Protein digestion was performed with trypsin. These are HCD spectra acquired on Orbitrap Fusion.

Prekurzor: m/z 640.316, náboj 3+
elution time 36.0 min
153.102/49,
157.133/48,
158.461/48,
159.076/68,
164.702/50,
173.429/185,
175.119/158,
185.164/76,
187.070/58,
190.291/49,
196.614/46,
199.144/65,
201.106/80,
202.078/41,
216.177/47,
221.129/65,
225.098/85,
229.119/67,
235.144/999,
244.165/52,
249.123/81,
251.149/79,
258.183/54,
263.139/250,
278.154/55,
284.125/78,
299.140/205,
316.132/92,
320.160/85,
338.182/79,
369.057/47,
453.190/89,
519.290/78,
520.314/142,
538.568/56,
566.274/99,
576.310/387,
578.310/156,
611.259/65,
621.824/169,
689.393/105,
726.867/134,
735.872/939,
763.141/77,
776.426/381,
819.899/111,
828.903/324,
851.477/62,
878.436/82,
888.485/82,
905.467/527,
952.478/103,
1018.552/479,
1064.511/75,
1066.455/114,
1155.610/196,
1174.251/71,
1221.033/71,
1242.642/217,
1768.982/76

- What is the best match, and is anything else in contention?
  YVGEPMSHLESIGSSAVR
Probability: 99%

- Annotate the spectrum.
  {"175.119": "y1", "519.290": "y5", "576.310": "y6", "689.393": "y7", "776.426": "y8", "905.467": "y9", "1018.552": "y10", "1155.610": "y11", "578.310": "y11^2", "1242.642": "y12", "621.824": "y12^2", "735.872": "y14^2", "828.903": "y16^2", "878.436": "y17^2", "263.139": "b2", "320.160": "b3", "726.867": "y14-H2O^2", "819.899": "y16-H2O^2", "235.144": "a2", "159.076": "int. SA", "187.070": "int. GE", "225.098": "int. SH", "251.149": "int. HL", "284.125": "int. GEP", "316.132": "int. PMS", "338.182": "int. SHL", "453.190": "int. PMSH", "566.274": "int. PMSHL"}